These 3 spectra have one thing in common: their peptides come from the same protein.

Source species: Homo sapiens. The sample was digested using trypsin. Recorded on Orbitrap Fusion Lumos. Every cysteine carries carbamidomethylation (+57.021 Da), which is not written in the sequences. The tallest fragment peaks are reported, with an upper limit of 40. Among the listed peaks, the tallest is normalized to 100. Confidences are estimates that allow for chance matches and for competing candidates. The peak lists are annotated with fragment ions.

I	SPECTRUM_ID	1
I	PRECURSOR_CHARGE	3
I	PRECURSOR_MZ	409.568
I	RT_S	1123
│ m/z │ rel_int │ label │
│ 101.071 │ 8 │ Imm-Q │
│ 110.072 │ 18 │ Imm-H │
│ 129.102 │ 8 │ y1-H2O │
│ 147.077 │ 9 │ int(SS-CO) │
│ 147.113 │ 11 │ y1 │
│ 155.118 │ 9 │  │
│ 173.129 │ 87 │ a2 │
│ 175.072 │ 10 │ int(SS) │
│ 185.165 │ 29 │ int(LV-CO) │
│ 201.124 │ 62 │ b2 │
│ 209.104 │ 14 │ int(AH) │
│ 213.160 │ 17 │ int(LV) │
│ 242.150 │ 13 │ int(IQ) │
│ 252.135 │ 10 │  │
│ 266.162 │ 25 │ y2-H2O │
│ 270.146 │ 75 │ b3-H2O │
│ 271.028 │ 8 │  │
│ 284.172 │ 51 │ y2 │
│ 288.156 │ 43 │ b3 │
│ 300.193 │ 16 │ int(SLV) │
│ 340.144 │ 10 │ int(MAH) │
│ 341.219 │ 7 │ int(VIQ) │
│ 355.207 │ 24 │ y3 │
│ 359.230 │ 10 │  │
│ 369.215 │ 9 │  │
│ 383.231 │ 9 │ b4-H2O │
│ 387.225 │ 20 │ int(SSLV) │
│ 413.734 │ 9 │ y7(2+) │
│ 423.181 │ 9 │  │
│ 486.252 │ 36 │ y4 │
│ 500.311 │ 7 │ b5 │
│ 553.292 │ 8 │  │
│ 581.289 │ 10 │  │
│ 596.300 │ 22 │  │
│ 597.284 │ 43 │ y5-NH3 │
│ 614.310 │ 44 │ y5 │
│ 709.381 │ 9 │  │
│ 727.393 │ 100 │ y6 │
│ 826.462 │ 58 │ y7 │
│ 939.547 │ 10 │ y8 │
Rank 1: LSSLVIQMAHK (0.99)

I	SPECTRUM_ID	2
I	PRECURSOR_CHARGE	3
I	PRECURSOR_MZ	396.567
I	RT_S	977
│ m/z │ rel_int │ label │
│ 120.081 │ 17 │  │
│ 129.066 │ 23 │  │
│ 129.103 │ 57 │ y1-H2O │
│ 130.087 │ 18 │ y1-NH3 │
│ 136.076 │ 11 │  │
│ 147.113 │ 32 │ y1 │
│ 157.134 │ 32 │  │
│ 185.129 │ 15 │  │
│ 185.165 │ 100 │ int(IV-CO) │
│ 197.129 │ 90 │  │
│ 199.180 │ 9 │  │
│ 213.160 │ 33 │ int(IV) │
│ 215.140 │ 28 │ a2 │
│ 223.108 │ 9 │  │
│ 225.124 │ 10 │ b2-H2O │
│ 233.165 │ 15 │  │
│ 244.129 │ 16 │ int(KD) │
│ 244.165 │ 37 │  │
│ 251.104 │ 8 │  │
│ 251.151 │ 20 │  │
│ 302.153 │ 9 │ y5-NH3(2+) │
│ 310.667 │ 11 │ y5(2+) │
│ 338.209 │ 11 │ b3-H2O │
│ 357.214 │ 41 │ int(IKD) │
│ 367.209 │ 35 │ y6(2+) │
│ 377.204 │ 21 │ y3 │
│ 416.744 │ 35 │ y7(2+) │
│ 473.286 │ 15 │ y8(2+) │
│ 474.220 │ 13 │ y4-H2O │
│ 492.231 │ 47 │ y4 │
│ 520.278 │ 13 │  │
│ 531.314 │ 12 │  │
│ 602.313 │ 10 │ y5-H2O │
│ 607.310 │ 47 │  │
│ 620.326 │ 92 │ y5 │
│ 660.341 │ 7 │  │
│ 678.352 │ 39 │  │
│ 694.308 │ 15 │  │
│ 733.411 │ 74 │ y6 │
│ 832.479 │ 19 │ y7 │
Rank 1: EIIVIKDTEK (0.99)

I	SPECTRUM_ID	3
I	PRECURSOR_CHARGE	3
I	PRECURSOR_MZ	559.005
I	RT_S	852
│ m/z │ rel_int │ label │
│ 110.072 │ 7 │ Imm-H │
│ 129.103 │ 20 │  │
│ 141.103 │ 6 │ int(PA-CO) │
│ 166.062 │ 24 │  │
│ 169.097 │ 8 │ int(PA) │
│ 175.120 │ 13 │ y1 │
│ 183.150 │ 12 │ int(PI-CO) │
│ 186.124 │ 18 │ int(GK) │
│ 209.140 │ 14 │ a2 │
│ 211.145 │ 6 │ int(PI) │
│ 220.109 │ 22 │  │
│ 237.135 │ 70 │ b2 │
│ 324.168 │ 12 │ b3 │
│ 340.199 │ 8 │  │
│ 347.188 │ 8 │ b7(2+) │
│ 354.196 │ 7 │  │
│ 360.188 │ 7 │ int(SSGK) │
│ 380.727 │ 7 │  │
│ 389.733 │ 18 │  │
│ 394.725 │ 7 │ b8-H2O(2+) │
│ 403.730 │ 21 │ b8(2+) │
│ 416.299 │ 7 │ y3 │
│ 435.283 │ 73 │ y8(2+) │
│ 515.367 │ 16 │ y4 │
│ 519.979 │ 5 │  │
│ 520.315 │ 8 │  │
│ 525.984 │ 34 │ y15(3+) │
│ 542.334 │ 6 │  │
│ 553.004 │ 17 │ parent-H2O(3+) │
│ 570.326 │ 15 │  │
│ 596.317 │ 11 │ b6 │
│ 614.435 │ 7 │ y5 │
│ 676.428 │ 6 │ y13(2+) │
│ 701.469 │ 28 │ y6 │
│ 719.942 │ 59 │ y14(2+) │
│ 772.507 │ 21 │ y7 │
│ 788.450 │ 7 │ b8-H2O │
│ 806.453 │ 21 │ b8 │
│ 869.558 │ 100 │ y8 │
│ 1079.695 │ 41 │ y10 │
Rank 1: VHSSGKPIPASVVLKR (0.99)

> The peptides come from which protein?
A-kinase anchor protein 4 (AKAP4, Q5JQC9).

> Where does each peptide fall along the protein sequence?
EIIVIKDTEK (78-87), LSSLVIQMAHK (224-234), VHSSGKPIPASVVLKR (354-369).

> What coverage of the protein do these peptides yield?
37 out of 854 residues (4%).